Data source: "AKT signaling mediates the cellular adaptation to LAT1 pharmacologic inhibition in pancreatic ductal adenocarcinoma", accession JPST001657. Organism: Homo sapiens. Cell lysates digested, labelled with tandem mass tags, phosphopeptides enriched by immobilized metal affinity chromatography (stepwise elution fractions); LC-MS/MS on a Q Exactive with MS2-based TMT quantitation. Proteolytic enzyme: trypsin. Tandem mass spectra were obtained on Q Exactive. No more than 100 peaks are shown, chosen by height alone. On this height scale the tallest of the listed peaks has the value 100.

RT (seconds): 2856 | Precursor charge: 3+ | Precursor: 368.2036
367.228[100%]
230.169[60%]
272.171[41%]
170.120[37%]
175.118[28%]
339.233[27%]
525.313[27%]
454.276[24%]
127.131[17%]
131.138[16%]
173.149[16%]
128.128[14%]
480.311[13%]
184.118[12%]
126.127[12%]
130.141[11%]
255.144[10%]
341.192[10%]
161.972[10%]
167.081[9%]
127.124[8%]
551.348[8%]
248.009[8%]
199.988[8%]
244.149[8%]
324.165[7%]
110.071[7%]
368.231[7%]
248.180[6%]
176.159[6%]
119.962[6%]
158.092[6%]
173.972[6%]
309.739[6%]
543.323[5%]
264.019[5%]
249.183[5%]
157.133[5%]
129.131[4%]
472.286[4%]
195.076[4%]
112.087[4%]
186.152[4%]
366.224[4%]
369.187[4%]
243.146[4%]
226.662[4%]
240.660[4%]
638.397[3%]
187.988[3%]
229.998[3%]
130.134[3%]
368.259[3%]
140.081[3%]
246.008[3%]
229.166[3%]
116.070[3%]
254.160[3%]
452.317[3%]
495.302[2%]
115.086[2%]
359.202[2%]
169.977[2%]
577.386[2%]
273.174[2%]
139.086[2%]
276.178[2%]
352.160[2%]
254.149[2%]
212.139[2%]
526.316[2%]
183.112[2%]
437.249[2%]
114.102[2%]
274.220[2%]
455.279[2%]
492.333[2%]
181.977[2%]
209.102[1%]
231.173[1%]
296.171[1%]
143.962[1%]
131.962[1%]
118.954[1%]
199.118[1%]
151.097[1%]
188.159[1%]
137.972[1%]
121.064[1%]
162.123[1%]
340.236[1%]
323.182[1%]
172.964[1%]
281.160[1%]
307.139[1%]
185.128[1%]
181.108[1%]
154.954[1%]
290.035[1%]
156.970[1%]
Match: (tmt)-HIALS(ph)PR
Estimated probability: 90%
Alternative assignments: (tmt)-HLALS(ph)PR (prob. 10%)
PTMs: a TMT 6/10/11-plex tag on the N-terminus and phosphorylation on S5
Chemical formula: C43[13C]4H81N13[15N]O14P
Monoisotopic mass: 1101.5899 Da
Precursor error: -0.8 ppm
Measured neutral mass: 1101.589 Da
Stretches of unproven order: L4-S5
Fragment annotation (first sequence):
mz,ion
175.118,y1 +R
272.171,y2 +P
184.118,b1++ +(tmt)-H
480.311,b2 +I
240.660,b2++
551.348,b3 +A
276.178,b3++
158.092,y1-NH3
254.160,y2-H2O
255.144,y2-NH3
341.192,y3-H3PO4
454.276,y4-H3PO4
525.313,y5-H3PO4
638.397,y6-H3PO4
339.233,a1
452.317,a2
157.133,int. IA-CO
185.128,int. IA
110.071,immonium H
112.087,immonium R-NH3
230.169,intact tag
126.127,reporter ion
127.124,reporter ion
127.131,reporter ion
128.128,reporter ion
129.131,reporter ion
130.134,reporter ion
130.141,reporter ion
131.138,reporter ion
231.173,intact tag isotope
273.174,y2 isotope
340.236,a1 isotope
455.279,y4-H3PO4 isotope
526.316,y5-H3PO4 isotope